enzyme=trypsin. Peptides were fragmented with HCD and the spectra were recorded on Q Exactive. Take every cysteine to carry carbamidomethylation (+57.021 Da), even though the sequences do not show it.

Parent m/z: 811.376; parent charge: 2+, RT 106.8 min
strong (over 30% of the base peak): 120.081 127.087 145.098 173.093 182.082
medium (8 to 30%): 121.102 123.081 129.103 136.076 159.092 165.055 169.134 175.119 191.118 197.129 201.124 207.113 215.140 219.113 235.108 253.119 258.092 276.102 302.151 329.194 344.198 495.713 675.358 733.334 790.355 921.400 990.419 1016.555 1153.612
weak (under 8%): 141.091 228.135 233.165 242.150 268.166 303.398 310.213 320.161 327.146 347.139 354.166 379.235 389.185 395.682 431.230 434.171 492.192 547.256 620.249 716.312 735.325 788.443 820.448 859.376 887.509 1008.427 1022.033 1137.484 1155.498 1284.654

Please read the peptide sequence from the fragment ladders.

Taking the precursor at m/z 811.376 with its charge of 2+, we get a neutral mass of 1620.737 Da.

The y-ion series, read from the C-terminus, with a start of 19.018 (water plus a proton):
y1 182.082: +163.064 = Y
y2 253.119: +71.037 = A
y3 354.166: +101.047 = T
Gap between the last y ion and the whole peptide (MH+): 1267.58 = a stretch that the mass alone does not identify

Reading the b ions from the N-terminus, with a proton (1.007) as the start:
b 492.192: +491.185 = a stretch that the mass alone does not identify
b 620.249: +128.057 = Q
b 733.334: +113.085 = L/I
b 790.355: +57.021 = G
b 921.400: +131.045 = M
b 1008.427: +87.027 = S
b 1155.498: +147.071 = F

Given the precursor mass, the b ion at 1155.498 and the y ion at 354.166 break bonds that are 113.09 apart: L/I

These singly charged ions give only part of the sequence: <gap 491.185>QLGMSFLTAY. Any L could be I.

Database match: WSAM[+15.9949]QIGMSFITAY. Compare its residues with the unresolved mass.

WSAM[+15.9949] weighs 491.184, for the gap of 491.185.
Calculated mass 1620.732 Da; observed 1620.737 Da.

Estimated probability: 0.99
Peak annotations: 120.081: immonium F | 136.076: immonium Y | 159.092: immonium W | 182.082: y1 | 235.108: y2-18 | 253.119: y2 | 258.092: GMS-18 internal | 276.102: GMS internal | 302.151: IGM internal | 327.146: b3-18 | 347.139: AM[+15.9949]Q internal | 354.166: y3 | 389.185: M[+15.9949]QI internal | 434.171: SAM[+15.9949]Q internal | 492.192: b4 | 620.249: b5 | 716.312: b6-17 | 733.334: b6 | 790.355: b7 | 921.400: b8 | 990.419: b9-18 | 1008.427: b9 | 1137.484: b10-18 | 1155.498: b10